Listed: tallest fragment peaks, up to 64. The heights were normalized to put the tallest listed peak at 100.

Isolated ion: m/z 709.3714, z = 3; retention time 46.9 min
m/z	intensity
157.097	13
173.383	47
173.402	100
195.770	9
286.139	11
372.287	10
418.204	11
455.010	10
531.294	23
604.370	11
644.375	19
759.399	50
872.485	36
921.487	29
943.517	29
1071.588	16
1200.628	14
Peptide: GVEPTEVTLEQALDLLNER
Certainty: 0.99
PTMs: none
Elemental formula: C91H152N24O34
Mass error: +1.0 ppm
Bonds covered: 10 of 18
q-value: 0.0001
Residues whose order the peaks leave open: G1-V2, P4-L9, N17-R19
Annotated peaks: y3 at 418.20 | y4 at 531.29 | y5 at 644.38 | y6 at 759.40 | y7 at 872.49 | y8 at 943.52 | y9 at 1071.59 | y10 at 1200.63 | b2 at 157.10 | b3 at 286.14

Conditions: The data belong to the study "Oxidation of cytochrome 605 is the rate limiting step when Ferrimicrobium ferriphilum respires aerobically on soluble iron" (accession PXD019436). The sample comes from Ferrimicrobium acidiphilum DSM 19497. Experimental condition: run type: fraction series; strain: DSM 19497; material: cells; fraction: basic reverse phase fraction 10. The sample was digested using trypsin. The mass spectrometer used was Orbitrap Fusion, with HCD as the fragmentation method.